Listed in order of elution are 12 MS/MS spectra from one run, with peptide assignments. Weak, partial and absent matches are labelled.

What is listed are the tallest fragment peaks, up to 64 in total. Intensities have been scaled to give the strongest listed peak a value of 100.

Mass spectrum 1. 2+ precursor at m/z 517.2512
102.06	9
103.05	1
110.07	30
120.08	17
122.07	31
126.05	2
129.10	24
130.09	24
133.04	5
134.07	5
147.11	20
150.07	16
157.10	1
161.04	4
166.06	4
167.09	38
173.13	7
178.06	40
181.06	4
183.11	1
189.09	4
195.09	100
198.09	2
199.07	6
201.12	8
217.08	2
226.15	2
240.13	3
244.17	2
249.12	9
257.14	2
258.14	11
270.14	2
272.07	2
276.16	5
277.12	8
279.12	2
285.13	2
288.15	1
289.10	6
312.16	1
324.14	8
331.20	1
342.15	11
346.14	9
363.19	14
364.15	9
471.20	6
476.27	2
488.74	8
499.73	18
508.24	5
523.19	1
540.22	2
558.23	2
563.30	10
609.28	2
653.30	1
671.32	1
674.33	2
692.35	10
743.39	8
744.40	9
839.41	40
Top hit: GHFESLSEK
Conf.: secure
Other contenders: n/a
Interpreted peaks:
E immonium 102.06
H immonium 110.07
F immonium 120.08
y(1)-H2O 129.10
y(1)-NH3 130.09
y(1) 147.11
a(2) 167.09
SL-CO internal 173.13
SL-H2O internal 183.11
ES-CO internal 189.09
b(2) 195.09
ES-H2O internal 199.07
SL internal 201.12
ES internal 217.08
FE-CO internal 249.12
HF-CO internal 257.14
y(2)-H2O 258.14
SLS-H2O internal 270.14
y(2) 276.16
FE internal 277.12
HF internal 285.13
SLS internal 288.15
b(3)-H2O 324.14
b(3) 342.15
FES-H2O internal 346.14
y(3) 363.19
FES internal 364.15
b(4) 471.20
y(4) 476.27
y(8)^2+ 488.74
prec-H2O^2+ 508.24
b(5)-H2O 540.22
b(5) 558.23
y(5) 563.30
b(6)-H2O 653.30
b(6) 671.32
y(6)-H2O 674.33
y(6) 692.35
y(7) 839.41

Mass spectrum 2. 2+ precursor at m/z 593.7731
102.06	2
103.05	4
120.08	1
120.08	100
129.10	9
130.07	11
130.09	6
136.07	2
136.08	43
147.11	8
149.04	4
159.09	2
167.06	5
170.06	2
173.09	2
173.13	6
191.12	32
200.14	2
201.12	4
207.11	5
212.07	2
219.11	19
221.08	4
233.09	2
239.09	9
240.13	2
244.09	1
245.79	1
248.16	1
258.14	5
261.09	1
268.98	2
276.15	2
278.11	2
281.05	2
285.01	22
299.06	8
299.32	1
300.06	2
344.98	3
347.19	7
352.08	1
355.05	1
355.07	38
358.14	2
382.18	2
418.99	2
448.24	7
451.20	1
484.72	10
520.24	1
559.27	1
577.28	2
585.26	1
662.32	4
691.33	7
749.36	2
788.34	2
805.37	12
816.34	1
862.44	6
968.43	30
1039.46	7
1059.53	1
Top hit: FAYNNETAEK
Conf.: secure
Other contenders: n/a
Interpreted peaks:
E immonium 102.06
F immonium 120.08
y(1)-H2O 129.10
y(1)-NH3 130.09
Y immonium 136.08
y(1) 147.11
TA internal 173.09
a(2) 191.12
b(2) 219.11
NE internal 244.09
y(2)-H2O 258.14
y(2) 276.15
YN internal 278.11
y(3) 347.19
NNE internal 358.14
b(3) 382.18
y(4) 448.24
y(8)^2+ 484.72
y(9)^2+ 520.24
y(5)-H2O 559.27
y(5) 577.28
prec-NH3^2+ 585.26
y(6) 691.33
y(7)-NH3 788.34
y(7) 805.37
y(8) 968.43
y(9) 1039.46

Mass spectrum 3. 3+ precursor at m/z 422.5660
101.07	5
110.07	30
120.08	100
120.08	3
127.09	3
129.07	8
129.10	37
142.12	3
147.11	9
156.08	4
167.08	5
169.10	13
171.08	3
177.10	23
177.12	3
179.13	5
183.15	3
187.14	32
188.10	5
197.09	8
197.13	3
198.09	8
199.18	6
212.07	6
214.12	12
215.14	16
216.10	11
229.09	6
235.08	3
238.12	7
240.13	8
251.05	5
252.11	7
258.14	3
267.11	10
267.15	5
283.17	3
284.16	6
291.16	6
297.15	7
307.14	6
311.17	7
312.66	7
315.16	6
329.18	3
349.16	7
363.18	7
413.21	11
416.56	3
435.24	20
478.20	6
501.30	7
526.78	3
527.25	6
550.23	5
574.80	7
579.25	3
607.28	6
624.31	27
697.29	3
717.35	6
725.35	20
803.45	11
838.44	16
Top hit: VNTLITPNHEK
Conf.: secure
Other contenders: n/a
Interpreted peaks:
H immonium 110.07
y(1)-H2O 129.10
y(1) 147.11
b(2)-NH3 197.09
b(2) 214.12
y(2)-H2O 258.14
b(3)-H2O 297.15
NTL-H2O internal 311.17
y(5)^2+ 312.66
b(3) 315.16
NTL internal 329.18
PNH internal 349.16
y(6)^2+ 363.18
y(3) 413.21
prec-H2O^3+ 416.56
PNHE internal 478.20
y(9)^2+ 526.78
y(4) 527.25
y(10)-H2O^2+ 574.80
y(5)-NH3 607.28
y(5) 624.31
y(6) 725.35
y(7) 838.44

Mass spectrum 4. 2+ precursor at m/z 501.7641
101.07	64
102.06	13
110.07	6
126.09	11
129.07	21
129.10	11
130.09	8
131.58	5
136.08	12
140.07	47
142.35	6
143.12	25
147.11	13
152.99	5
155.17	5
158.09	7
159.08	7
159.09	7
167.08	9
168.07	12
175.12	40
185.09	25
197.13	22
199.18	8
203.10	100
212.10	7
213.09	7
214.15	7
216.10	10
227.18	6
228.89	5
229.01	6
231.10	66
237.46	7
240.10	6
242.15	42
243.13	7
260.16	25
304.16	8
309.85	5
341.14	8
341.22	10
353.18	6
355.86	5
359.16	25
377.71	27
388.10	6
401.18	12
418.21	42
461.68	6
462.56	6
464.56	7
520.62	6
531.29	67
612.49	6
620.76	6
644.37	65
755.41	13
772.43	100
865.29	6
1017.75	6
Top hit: TEQLLNER
Conf.: secure
Other contenders: n/a
Interpreted peaks:
Q immonium 101.07
E immonium 102.06
y(1)-NH3 158.09
y(1) 175.12
LL-CO internal 199.18
a(2) 203.10
b(2)-H2O 213.09
QL-CO internal 214.15
LL internal 227.18
b(2) 231.10
QL internal 242.15
y(2) 304.16
b(3)-H2O 341.14
LLN internal 341.22
b(3) 359.16
y(6)-H2O^2+ 377.71
y(3)-NH3 401.18
y(3) 418.21
y(4) 531.29
y(5) 644.37
y(6)-NH3 755.41
y(6) 772.43

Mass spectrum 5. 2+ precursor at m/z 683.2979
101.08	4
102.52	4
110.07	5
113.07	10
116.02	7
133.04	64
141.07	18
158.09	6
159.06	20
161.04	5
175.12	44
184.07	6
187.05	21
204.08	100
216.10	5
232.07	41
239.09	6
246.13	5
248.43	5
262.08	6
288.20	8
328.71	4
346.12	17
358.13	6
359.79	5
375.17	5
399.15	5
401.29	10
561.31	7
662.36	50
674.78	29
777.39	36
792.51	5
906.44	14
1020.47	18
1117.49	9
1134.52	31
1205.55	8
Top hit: C(cam)ANNEDTC(cam)LIR
Conf.: secure
Other contenders: n/a
Interpreted peaks:
a(1) 133.04
y(1)-NH3 158.09
y(1) 175.12
a(2) 204.08
b(2) 232.07
TC(cam) internal 262.08
y(2) 288.20
b(3) 346.12
NNE internal 358.13
TC(cam)L internal 375.17
y(3) 401.29
y(4) 561.31
y(5) 662.36
prec-NH3^2+ 674.78
y(6) 777.39
y(7) 906.44
y(8) 1020.47
y(9)-NH3 1117.49
y(9) 1134.52
y(10) 1205.55

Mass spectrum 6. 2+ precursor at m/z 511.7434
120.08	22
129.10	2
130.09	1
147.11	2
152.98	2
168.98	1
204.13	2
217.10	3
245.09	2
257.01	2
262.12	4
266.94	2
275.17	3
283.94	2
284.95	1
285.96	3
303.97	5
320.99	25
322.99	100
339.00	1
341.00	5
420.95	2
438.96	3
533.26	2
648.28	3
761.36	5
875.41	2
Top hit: FNLDEEAGK
Conf.: secure
Other contenders: n/a
Interpreted peaks:
F immonium 120.08
y(1)-H2O 129.10
y(1)-NH3 130.09
y(1) 147.11
y(2) 204.13
b(2)-NH3 245.09
b(2) 262.12
y(3) 275.17
y(5) 533.26
y(6) 648.28
y(7) 761.36
y(8) 875.41

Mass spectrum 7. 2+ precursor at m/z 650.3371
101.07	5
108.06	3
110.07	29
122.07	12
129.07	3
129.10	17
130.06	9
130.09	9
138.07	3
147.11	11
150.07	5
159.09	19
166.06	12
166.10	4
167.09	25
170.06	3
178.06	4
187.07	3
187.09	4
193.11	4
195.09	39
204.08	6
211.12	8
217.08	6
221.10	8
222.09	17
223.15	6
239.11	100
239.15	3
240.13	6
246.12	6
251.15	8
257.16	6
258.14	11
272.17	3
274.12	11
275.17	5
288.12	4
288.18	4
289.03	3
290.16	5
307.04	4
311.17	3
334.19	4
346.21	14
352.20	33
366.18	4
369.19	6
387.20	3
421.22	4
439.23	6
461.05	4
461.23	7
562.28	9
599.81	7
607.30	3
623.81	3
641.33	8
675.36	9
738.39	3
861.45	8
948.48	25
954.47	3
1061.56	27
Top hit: THLSWLTDAQK
Conf.: secure
Other contenders: n/a
Interpreted peaks:
Q immonium 101.07
H immonium 110.07
y(1)-H2O 129.10
y(1)-NH3 130.09
y(1) 147.11
W immonium 159.09
DA internal 187.07
a(2) 211.12
TD internal 217.08
b(2)-H2O 221.10
HL-CO internal 223.15
b(2) 239.11
SW-CO internal 246.12
HL internal 251.15
y(2)-H2O 257.16
y(2)-NH3 258.14
SW internal 274.12
y(2) 275.17
TDA internal 288.12
b(3)-H2O 334.19
y(3) 346.21
b(3) 352.20
LSW-H2O internal 369.19
LSW internal 387.20
b(4)-H2O 421.22
b(4) 439.23
y(4) 461.23
y(5) 562.28
y(10)^2+ 599.81
b(5)-H2O 607.30
prec-H2O^2+ 641.33
y(6) 675.36
b(6) 738.39
y(7) 861.45
y(8) 948.48
b(8) 954.47
y(9) 1061.56

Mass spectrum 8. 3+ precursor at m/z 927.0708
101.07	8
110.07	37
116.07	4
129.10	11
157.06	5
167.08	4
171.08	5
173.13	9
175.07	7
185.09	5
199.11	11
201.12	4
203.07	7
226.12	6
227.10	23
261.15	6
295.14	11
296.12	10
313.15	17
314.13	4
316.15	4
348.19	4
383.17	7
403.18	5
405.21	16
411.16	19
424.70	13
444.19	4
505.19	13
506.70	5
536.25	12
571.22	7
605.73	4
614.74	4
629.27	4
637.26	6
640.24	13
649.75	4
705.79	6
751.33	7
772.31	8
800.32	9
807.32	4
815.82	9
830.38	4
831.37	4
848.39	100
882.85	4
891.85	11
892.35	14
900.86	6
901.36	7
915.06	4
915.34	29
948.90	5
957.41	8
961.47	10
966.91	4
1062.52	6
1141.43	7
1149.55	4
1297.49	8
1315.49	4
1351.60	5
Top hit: DSAHPEYDPESSIDSSTIPSQMGSNK
Conf.: secure
Other contenders: n/a
Interpreted peaks:
Q immonium 101.07
H immonium 110.07
y(1)-H2O 129.10
PS-H2O internal 167.08
SI-CO internal 173.13
a(2) 175.07
PS internal 185.09
PE-CO internal 199.11
SI internal 201.12
b(2) 203.07
PE internal 227.10
y(2) 261.15
PSQ-H2O internal 295.14
PES-H2O internal 296.12
PSQ internal 313.15
PES internal 314.13
SID internal 316.15
y(3) 348.19
a(4) 383.17
SSID internal 403.18
y(4) 405.21
b(4) 411.16
y(8)^2+ 424.70
PSQM internal 444.19
PEYD internal 505.19
b(9)^2+ 506.70
y(5) 536.25
b(10)^2+ 571.22
b(11)-H2O^2+ 605.73
b(11)^2+ 614.74
PESSID internal 629.27
b(6) 637.26
b(13)-H2O^2+ 705.79
y(7) 751.33
b(14)^2+ 772.31
b(7) 800.32
b(15)^2+ 815.82
y(8)-H2O 830.38
y(8)-NH3 831.37
y(8) 848.39
b(17)-H2O^2+ 900.86
b(17)-H2O^2+ 13C 901.36
b(8) 915.34
b(18)-H2O^2+ 957.41
y(9) 961.47
y(10) 1062.52
b(10) 1141.43
y(11) 1149.55
b(12)-H2O 1297.49
b(12) 1315.49
y(13) 1351.60

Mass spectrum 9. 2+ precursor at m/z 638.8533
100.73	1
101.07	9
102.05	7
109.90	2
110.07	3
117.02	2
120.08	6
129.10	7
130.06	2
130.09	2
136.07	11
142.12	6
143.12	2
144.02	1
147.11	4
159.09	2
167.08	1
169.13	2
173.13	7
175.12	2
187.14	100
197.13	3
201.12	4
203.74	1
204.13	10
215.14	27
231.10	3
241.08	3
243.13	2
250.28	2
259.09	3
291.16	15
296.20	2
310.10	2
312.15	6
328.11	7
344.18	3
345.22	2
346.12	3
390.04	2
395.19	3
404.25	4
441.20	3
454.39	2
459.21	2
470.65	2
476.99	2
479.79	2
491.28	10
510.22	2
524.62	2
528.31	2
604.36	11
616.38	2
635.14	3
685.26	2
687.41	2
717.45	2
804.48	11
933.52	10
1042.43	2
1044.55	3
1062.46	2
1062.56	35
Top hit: TIEESIISLSGK
Conf.: secure
Other contenders: n/a
Interpreted peaks:
E immonium 102.05
y(1)-H2O 129.10
y(1)-NH3 130.09
y(1) 147.11
SI-CO internal 173.13
a(2) 187.14
b(2)-H2O 197.13
SI internal 201.12
y(2) 204.13
b(2) 215.14
EE-CO internal 231.10
EE-H2O internal 241.08
IE internal 243.13
EE internal 259.09
y(3) 291.16
EES-H2O internal 328.11
b(3) 344.18
EES internal 346.12
y(4) 404.25
IEES internal 459.21
y(5) 491.28
y(6) 604.36
y(7) 717.45
y(8) 804.48
y(9) 933.52
y(10)-H2O 1044.55
y(10) 1062.56

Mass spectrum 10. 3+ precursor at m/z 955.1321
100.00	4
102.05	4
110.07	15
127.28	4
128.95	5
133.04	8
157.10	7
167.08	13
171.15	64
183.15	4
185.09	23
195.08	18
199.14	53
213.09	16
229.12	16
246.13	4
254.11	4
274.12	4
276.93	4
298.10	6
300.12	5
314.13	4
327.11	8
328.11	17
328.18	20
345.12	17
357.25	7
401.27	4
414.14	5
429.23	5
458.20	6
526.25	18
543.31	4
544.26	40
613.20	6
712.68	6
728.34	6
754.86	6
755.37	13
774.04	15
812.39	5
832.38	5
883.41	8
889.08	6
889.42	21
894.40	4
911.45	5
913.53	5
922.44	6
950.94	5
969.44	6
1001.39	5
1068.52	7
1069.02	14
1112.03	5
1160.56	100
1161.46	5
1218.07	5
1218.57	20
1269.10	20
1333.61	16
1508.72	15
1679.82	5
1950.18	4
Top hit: VVETDPSPSC(cam)IVAPDTIIHC(cam)EGEPIK
Conf.: probable
Other contenders: n/a
Interpreted peaks:
E immonium 102.05
H immonium 110.07
C(cam) immonium 133.04
PS-CO internal 157.10
PS-H2O internal 167.08
a(2) 171.15
PS internal 185.09
b(2) 199.14
DP internal 213.09
VE internal 229.12
C(cam)I-CO internal 246.13
C(cam)I internal 274.12
HC(cam) internal 298.10
DPS internal 300.12
TDP internal 314.13
PSC(cam)-H2O internal 327.11
b(3) 328.18
PSC(cam) internal 345.12
y(3) 357.25
b(4) 429.23
PSC(cam)I internal 458.20
b(5)-H2O 526.25
y(5) 543.31
b(5) 544.26
b(7) 728.34
y(13)^2+ 754.86
y(7) 832.38
y(24)^3+ 889.08
b(9)-H2O 894.40
y(8) 969.44
y(19)^2+ 1068.52
y(19)^2+ 13C 1069.02
y(20)^2+ 1112.03
y(21)^2+ 1160.56
y(22)^2+ 1218.07
y(13) 1508.72

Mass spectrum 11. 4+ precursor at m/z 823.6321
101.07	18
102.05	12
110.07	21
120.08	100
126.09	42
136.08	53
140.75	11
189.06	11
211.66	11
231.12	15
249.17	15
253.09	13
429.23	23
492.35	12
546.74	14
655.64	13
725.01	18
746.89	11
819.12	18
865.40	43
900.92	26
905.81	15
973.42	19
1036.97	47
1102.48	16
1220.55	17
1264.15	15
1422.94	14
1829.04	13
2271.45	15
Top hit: EVLDHYDTFVGSQATDYGEQLNKHDPAEL
Conf.: uncertain
Other contenders: n/a
Interpreted peaks:
Q immonium 101.07
a(1) 102.05
H immonium 110.07
F immonium 120.08
Y immonium 136.08
DH internal 253.09
y(4) 429.23
prec-H2O^4+ 819.12
y(15)^2+ 865.40
y(16)^2+ 900.92
b(8) 973.42
y(19)^2+ 1036.97
b(9)-H2O 1102.48

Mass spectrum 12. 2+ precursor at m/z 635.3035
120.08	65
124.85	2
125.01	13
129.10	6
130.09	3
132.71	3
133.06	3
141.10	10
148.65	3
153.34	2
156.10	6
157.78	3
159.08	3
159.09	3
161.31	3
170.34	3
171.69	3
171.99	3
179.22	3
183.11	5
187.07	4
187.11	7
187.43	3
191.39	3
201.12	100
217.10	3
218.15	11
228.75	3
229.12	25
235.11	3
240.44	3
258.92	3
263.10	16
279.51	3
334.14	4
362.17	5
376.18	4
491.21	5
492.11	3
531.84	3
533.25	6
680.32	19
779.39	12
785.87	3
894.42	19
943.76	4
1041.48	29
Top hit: DIFDVFDAEAK
Conf.: secure
Other contenders: n/a
Interpreted peaks:
F immonium 120.08
y(1)-H2O 129.10
y(1)-NH3 130.09
DA-CO internal 159.08
DA internal 187.07
a(2) 201.12
y(2) 218.15
b(2) 229.12
FD-CO internal 235.11
FD internal 263.10
FDA internal 334.14
FDV internal 362.17
b(3) 376.18
b(4) 491.21
y(5) 533.25
y(6) 680.32
y(7) 779.39
y(8) 894.42
y(9) 1041.48

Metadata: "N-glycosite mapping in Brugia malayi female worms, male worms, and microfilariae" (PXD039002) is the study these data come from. Taxon: Brugia malayi. The study maps N-linked glycosylation sites across the proteome of the filarial parasite Brugia malayi at three host stages: adult female worms, adult male worms and microfilariae. Tryptic peptides were deglycosylated with PNGase F in 18O water, either without enrichment (total) or after Fbs1-GYR enrichment of N-glycopeptides. Each stage sample was a pooled lysate analysed in technical triplicate. Sample details: material: whole worms; time: adult female; treatment: PNGase F deglycosylation in 18O water; extract: total tryptic peptides (no enrichment). Proteins were proteolysed with trypsin. Note that the data were acquired on Q Exactive with HCD fragmentation.